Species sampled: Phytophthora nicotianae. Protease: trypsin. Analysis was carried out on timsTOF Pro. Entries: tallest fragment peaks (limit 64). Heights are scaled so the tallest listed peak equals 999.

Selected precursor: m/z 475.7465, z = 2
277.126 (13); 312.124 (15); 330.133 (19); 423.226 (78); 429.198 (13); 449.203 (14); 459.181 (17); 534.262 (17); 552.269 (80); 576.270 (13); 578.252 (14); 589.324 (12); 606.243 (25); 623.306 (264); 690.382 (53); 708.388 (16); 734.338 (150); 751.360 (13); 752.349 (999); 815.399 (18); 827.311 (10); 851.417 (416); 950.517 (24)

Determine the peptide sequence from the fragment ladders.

In neutral form, the 2+ precursor at m/z 475.7465 has a mass of 949.478 Da.

The y series goes from the C-terminus, and its starting value is water plus a proton (19.018):
y? 423.226: +404.208 = a stretch that the mass alone does not identify
y? 552.269: +129.043 = E
y? 623.306: +71.037 = A
y? 752.349: +129.043 = possibly E
y? 851.417: +99.068 = V
The whole peptide (MH+) lies 99.07 above the last y ion, matching V

Result: VV<129.043>AE<404.208>, incomplete where a mass is shown.

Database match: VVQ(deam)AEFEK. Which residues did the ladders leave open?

- Q(deam): calculated 129.043, observed 129.043
- FEK: calculated 404.206, observed 404.208
The whole peptide comes to 949.476 Da, against 949.478 measured.

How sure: 0.99
What each peak is: int. Q(deam)AE (330.133); y3 (423.226); int. VQ(deam)AE (429.198); y4-H2O (534.262); y4 (552.269); y5 (623.306); y6-H2O (734.338); y6 (752.349); y7 (851.417)